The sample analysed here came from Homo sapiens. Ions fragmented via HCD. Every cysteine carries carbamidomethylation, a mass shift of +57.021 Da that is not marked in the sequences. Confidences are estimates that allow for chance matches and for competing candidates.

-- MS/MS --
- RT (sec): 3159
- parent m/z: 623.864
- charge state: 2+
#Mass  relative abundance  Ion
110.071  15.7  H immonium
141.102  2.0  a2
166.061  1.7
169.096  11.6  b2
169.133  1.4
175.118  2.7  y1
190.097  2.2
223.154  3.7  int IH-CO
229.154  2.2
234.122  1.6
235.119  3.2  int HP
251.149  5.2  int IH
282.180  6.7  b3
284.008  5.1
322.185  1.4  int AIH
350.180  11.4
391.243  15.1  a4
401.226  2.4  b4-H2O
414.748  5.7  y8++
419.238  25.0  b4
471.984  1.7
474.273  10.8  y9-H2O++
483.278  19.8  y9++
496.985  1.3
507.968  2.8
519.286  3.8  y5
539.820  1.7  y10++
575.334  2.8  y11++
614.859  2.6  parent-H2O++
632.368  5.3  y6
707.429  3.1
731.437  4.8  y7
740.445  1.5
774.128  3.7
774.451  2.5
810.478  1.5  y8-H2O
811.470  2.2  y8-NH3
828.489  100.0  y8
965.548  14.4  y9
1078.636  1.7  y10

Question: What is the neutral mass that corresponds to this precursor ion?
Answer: First m/z − 1.00728, then × 2: 1245.713 Da.

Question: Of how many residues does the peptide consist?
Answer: Its length is 12 residues.

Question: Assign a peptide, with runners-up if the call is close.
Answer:
- PAIHPVLSGLSR (confidence 99%)

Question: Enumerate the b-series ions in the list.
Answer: b2, b3 and b4.

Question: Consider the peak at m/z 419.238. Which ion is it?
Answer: The annotation at m/z 419.238 is b4, which stands for the first 4 residues (PAIH), charge 1+.

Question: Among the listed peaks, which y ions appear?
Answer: y1, y5, y6, y7, y8, y9, y10 and y11.

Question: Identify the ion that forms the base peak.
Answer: You are looking at y8 at m/z 828.489, which corresponds to the last 8 residues (PVLSGLSR), charge 1+.